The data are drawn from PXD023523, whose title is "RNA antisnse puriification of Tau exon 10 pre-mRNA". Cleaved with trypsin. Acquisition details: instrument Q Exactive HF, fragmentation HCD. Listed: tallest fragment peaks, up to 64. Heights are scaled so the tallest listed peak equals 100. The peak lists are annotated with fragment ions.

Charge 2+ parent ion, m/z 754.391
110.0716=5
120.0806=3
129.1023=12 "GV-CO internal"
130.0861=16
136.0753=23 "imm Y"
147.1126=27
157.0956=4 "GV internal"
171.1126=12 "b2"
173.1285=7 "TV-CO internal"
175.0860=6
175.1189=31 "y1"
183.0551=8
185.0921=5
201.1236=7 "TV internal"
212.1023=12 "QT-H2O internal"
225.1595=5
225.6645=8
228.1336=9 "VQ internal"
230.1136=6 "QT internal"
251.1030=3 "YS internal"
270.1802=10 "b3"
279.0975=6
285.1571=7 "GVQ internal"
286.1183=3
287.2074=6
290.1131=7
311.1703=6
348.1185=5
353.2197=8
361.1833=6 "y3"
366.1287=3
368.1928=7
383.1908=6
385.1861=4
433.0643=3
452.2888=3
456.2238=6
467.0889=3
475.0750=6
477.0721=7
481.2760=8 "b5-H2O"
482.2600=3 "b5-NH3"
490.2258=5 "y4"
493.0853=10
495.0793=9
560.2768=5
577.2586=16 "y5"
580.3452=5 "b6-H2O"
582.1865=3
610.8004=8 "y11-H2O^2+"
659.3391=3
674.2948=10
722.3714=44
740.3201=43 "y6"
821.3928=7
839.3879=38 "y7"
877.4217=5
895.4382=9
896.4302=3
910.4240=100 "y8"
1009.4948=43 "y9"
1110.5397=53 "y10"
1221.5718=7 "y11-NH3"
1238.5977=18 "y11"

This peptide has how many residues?
It has 14 residues.

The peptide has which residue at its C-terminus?
Residue: arginine (R).

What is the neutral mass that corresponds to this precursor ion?
Subtract 1.00728 from the m/z and multiply the result by 2: 1506.767 Da.

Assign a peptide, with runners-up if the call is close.
LGVQTVAVYSEADR
Probability: 0.99

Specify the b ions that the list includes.
b2 and b3.

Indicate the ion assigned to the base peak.
What appears at m/z 910.4240 is y8, namely the last 8 residues (AVYSEADR), charge 1+.

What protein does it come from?
Methylcrotonoyl-CoA carboxylase subunit alpha, mitochondrial (MCCC1, Q96RQ3), residues 71 to 84.